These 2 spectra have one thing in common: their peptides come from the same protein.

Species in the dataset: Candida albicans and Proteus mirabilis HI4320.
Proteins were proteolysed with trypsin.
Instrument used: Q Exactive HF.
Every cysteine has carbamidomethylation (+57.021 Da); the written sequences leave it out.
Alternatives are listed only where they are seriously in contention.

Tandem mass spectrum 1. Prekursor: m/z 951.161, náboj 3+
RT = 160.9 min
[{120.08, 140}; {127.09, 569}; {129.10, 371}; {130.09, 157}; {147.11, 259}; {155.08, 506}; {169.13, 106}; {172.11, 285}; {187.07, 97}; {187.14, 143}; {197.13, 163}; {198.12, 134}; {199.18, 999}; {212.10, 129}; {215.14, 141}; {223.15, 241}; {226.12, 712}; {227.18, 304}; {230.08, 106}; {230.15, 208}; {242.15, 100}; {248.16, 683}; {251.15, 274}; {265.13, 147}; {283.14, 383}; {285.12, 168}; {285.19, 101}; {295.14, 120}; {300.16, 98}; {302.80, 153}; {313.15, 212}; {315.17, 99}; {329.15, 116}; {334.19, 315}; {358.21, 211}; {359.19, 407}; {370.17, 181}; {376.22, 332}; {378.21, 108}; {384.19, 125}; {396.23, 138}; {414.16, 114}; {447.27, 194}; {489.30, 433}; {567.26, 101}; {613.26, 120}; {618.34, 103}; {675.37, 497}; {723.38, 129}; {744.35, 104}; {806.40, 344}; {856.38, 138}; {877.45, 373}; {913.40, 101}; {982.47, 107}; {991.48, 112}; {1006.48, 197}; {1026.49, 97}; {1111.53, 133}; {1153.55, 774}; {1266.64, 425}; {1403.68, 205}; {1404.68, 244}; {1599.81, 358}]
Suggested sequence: IIGPQSGGTVNDLPVHIFEAMGELQTK
Reliability: secure, 99%
Peak labels:
[{120.08, 140} immonium F; {127.09, 569} internal GP-CO; {129.10, 371} y1-H2O; {130.09, 157} y1-NH3; {147.11, 259} y1; {155.08, 506} internal GP; {169.13, 106} internal PV-CO; {172.11, 285} ?; {187.07, 97} internal GE; {187.14, 143} ?; {197.13, 163} internal PV; {198.12, 134} internal PQ-CO; {199.18, 999} a2; {212.10, 129} ?; {215.14, 141} ?; {223.15, 241} internal HI-CO; {226.12, 712} internal PQ; {227.18, 304} b2; {230.08, 106} internal ND; {230.15, 208} y2-H2O; {242.15, 100} internal LQ; {248.16, 683} y2; {251.15, 274} internal HI; {265.13, 147} ?; {283.14, 383} internal GPQ; {285.12, 168} ?; {285.19, 101} ?; {295.14, 120} internal PQS-H2O; {300.16, 98} ?; {302.80, 153} ?; {313.15, 212} internal PQS; {315.17, 99} internal TVN; {329.15, 116} internal VND; {334.19, 315} internal PVH; {358.21, 211} y3-H2O; {359.19, 407} y3-NH3; {370.17, 181} internal GPQS; {376.22, 332} y3; {378.21, 108} ?; {384.19, 125} ?; {396.23, 138} internal IGPQ; {414.16, 114} ?; {447.27, 194} internal LPVH; {489.30, 433} y4; {567.26, 101} ?; {613.26, 120} ?; {618.34, 103} y5; {675.37, 497} y6; {723.38, 129} internal PVHIFE; {744.35, 104} ?; {806.40, 344} y7; {856.38, 138} ?; {877.45, 373} y8; {913.40, 101} ?; {982.47, 107} ?; {991.48, 112} ?; {1006.48, 197} y9; {1026.49, 97} ?; {1111.53, 133} ?; {1153.55, 774} y10; {1266.64, 425} y11; {1403.68, 205} y12; {1404.68, 244} y12 13C; {1599.81, 358} y14]

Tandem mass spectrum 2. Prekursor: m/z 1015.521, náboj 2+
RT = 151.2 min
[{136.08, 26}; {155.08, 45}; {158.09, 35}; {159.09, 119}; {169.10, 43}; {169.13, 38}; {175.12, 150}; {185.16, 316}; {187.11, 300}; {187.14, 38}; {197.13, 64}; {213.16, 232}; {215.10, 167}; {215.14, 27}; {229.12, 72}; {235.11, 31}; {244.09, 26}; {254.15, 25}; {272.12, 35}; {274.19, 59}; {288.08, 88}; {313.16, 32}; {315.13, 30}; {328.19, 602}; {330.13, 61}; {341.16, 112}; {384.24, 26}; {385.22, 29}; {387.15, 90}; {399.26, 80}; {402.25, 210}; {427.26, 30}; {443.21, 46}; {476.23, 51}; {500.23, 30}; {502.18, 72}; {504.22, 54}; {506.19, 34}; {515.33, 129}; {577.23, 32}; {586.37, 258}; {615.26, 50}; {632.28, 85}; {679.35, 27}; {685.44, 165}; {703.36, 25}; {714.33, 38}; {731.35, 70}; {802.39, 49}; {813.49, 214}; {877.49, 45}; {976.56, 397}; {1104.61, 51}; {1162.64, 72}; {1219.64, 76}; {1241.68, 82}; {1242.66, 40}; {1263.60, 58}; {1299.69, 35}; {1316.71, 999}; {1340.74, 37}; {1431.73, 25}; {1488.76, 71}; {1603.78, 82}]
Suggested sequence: VLDVDGDPGWYQVAIQVR
Reliability: secure, 99%
Peak labels:
[{136.08, 26} immonium Y; {155.08, 45} internal PG; {158.09, 35} y1-NH3; {159.09, 119} immonium W; {169.10, 43} ?; {169.13, 38} ?; {175.12, 150} y1; {185.16, 316} a2; {187.11, 300} internal DV-CO; {187.14, 38} ?; {197.13, 64} ?; {213.16, 232} b2; {215.10, 167} internal DV; {215.14, 27} ?; {229.12, 72} internal LD; {235.11, 31} ?; {244.09, 26} ?; {254.15, 25} ?; {272.12, 35} internal VDG; {274.19, 59} y2; {288.08, 88} internal DGD; {313.16, 32} ?; {315.13, 30} ?; {328.19, 602} b3; {330.13, 61} internal DVD; {341.16, 112} ?; {384.24, 26} y3-H2O; {385.22, 29} y3-NH3; {387.15, 90} internal DVDG; {399.26, 80} a4; {402.25, 210} y3; {427.26, 30} b4; {443.21, 46} internal LDVD; {476.23, 51} ?; {500.23, 30} ?; {502.18, 72} ?; {504.22, 54} internal PGWY; {506.19, 34} ?; {515.33, 129} y4; {577.23, 32} ?; {586.37, 258} y5; {615.26, 50} ?; {632.28, 85} internal PGWYQ; {679.35, 27} ?; {685.44, 165} y6; {703.36, 25} ?; {714.33, 38} b7; {731.35, 70} internal PGWYQV; {802.39, 49} ?; {813.49, 214} y7; {877.49, 45} ?; {976.56, 397} y8; {1104.61, 51} ?; {1162.64, 72} y9; {1219.64, 76} ?; {1241.68, 82} ?; {1242.66, 40} ?; {1263.60, 58} ?; {1299.69, 35} y11-NH3; {1316.71, 999} y11; {1340.74, 37} ?; {1431.73, 25} y12; {1488.76, 71} y13; {1603.78, 82} y14]

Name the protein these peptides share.
Type VI secretion system contractile sheath large subunit (PMI0748, B4ET60, Proteus mirabilis).

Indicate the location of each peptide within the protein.
IIGPQSGGTVNDLPVHIFEAMGELQTK (305-331), VLDVDGDPGWYQVAIQVR (461-478).

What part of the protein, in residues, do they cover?
9% of the protein: 45 of 499 residues.